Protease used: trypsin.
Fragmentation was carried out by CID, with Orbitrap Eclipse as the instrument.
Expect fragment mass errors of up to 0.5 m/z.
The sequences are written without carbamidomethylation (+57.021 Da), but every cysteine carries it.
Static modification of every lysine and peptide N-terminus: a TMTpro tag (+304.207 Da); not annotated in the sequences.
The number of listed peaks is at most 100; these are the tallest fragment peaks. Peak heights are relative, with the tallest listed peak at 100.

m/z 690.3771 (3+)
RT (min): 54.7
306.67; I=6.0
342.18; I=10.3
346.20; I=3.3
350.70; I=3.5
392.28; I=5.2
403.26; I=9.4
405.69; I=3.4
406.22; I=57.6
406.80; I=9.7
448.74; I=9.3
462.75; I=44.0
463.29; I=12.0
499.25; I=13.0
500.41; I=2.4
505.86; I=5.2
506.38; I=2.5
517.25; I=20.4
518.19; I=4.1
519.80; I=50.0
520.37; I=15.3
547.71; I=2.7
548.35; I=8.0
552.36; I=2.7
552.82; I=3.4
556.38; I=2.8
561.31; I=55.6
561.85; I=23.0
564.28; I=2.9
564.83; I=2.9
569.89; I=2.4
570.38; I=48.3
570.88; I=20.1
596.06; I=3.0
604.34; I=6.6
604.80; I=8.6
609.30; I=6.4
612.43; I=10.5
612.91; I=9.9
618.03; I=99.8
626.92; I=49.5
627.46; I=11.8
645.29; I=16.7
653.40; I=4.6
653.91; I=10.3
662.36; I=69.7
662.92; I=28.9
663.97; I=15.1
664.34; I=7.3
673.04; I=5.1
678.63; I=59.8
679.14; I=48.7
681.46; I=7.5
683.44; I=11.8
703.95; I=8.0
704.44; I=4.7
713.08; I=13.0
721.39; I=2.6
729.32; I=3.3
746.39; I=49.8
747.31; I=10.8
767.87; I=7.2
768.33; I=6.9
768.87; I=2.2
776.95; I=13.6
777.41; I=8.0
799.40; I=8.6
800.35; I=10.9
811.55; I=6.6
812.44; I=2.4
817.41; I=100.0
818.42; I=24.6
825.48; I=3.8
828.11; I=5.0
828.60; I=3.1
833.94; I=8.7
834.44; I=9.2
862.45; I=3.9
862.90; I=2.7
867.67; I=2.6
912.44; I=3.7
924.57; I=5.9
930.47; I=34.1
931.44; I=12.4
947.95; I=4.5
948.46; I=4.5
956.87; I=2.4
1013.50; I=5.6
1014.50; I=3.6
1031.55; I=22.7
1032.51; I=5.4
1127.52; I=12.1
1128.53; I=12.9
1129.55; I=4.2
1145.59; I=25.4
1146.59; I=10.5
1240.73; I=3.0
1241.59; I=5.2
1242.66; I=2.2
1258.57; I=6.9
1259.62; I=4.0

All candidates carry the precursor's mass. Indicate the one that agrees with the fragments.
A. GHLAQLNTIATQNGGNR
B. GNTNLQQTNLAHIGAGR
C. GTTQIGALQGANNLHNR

GHLAQLNTIATQNGGNR, listed as A. The number of matched b and y ions is 29 for A, 4 for B and 7 for C.

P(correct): 0.99
What each peak is:
817.41	y8
618.03	b9-H2O^2
662.36	b10^2
406.22	b5^2
561.31	b8-H2O^2
519.80	b7^2
746.39	y7
626.92	b9^2
570.38	b8^2
462.75	b6^2
930.47	y9
1145.59	y11
818.42	y8+i
1031.55	y10
517.25	y5
645.29	y6
776.95	b12^2 or y15-H2O^2
713.08	b11^2
499.25	b2 or y5-H2O
1128.53	y11-NH3
931.44	y9+i
683.44	b4
800.35	y8-NH3
747.31	y7+i
1146.59	y11+i
612.43	b3
342.18	b4^2
403.26	y4
834.44	b13^2
799.40	y8-H2O
703.95	b11-H2O^2
1258.57	y12
811.55	b5
306.67	b3^2
924.57	b6
1013.50	y10-H2O
1032.51	y10+i
1129.55	y11-NH3+i
518.19	y5+i
1259.62	y12+i
862.45	b14^2
912.44	y9-H2O
346.20	y3
812.44	b5+i